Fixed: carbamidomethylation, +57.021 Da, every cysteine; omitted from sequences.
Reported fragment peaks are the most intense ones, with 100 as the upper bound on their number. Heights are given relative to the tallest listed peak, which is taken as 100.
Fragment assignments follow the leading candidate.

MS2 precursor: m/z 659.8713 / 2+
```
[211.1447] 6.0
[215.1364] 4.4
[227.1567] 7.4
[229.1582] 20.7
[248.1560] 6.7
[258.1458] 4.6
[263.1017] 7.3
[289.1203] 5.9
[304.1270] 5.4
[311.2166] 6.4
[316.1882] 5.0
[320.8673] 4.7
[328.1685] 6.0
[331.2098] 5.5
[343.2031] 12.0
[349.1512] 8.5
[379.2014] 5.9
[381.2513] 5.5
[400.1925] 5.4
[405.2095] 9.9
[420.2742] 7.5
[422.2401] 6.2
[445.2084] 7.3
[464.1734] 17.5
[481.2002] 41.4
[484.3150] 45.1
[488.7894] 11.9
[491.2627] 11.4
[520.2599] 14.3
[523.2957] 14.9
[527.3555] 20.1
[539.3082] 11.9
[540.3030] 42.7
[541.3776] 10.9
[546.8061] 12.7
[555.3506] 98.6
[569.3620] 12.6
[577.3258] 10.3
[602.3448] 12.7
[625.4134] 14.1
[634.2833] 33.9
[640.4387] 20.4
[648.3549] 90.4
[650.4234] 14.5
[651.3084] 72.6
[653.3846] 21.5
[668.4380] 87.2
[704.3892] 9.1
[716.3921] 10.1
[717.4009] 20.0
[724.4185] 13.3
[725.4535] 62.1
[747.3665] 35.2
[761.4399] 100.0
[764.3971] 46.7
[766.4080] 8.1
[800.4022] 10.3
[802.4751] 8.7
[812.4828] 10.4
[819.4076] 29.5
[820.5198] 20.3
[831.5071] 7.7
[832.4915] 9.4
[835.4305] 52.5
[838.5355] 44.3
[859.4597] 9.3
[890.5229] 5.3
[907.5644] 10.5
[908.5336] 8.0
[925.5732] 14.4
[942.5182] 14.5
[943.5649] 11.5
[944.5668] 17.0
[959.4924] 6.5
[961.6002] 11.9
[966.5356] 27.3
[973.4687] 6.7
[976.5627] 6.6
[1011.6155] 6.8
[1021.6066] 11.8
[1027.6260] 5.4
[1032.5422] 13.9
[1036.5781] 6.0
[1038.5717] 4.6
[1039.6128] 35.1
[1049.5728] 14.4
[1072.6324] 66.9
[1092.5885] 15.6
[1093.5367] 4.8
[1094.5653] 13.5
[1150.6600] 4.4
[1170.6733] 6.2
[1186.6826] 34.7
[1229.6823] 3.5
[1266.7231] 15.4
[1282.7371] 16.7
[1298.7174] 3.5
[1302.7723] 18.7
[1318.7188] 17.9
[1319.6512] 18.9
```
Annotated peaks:
| m/z | ion |
|---|---|
| 481.2002 | y4 |
| 651.3084 | y6 +GL |
| 764.3971 | y7 +L |
| 835.4305 | y8 +A |
| 1049.5728 | y9 +K(hib) |
| 484.3150 | b4 |
| 555.3506 | b5 +A |
| 668.4380 | b6 +L |
| 725.4535 | b7 +G |
| 838.5355 | b8 +L |
| 925.5732 | b9 +S |
| 1039.6128 | b10 +N |
| 1186.6826 | b11 +F |
| 263.1017 | y2-NH3 |
| 464.1734 | y4-NH3 |
| 634.2833 | y6-NH3 |
| 747.3665 | y7-NH3 |
| 1032.5422 | y9-NH3 |
| 650.4234 | b6-H2O |
| 820.5198 | b8-H2O |
| 907.5644 | b9-H2O |
| 908.5336 | b9-NH3 |
| 1021.6066 | b10-H2O |
| 527.3555 | a5 |
| 640.4387 | a6 |
| 1011.6155 | a10 |
| 258.1458 | int(GLS) |
| 349.1512 | int(SNF) |
Top candidate: GLVK(hib)ALGLSNFN, probability 0.70 / GLVK(hib)ALGISNFN, probability 0.20
The I/L forms fit the peaks equally well.

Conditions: The sample was prepared from Mus musculus. Conditions of this sample: material: kidney. Proteolysis: trypsin. Which instrument? timsTOF Pro. Fragment peaks have been charge-reduced to 1+ wherever their charge could be determined.